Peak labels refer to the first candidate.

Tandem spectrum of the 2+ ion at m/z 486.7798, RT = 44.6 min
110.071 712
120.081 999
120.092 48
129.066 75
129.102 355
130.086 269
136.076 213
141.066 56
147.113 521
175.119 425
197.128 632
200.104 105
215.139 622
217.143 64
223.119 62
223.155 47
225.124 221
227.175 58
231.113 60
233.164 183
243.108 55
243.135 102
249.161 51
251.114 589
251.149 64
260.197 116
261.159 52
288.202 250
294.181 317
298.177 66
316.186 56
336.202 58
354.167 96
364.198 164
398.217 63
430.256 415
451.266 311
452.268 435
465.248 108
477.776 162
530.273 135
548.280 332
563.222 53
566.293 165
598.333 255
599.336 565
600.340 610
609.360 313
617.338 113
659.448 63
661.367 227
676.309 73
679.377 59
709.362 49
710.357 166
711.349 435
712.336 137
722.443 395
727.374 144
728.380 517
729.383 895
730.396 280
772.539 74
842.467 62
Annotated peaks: 147.113: y1 +K, 294.181: y2 +F, 609.360: y5 +TTL, 722.443: y6 +L, 430.256: y7++ +H, 251.114: b2 +(+42.01)-AH, 364.198: b3 +L, 465.248: b4 +T, 566.293: b5 +T, 679.377: b6 +L, 129.102: y1-H2O, 130.086: y1-NH3, 548.280: b5-H2O, 661.367: b6-H2O, 223.119: a2, 336.202: a3, 477.776: p-H2O++, 298.177: int. LTT-H2O, 316.186: int. LTT, 110.071: imm(H), 120.081: imm(F)
Call: (+42.01)-AHLTTLFK
Confidence: 99%
Chemical formula: C46H73N11O12
Calculated mass: 971.5440 Da
Precursor mass error: +1.1 ppm
Intensity explained: 41%
Backbone bonds with an ion: 7 of 7
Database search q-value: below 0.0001
Measured neutral mass: 971.545 Da

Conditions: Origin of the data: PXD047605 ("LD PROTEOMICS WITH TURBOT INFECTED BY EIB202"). This sample is of Scophthalmus maximus origin. Recorded for this sample: material: liver lipid droplets; time: 48 hours post-injection; treatment: PBS injection (control). The enzyme used for digestion was trypsin. Spectra were acquired by HCD fragmentation; the instrument was Q Exactive HF.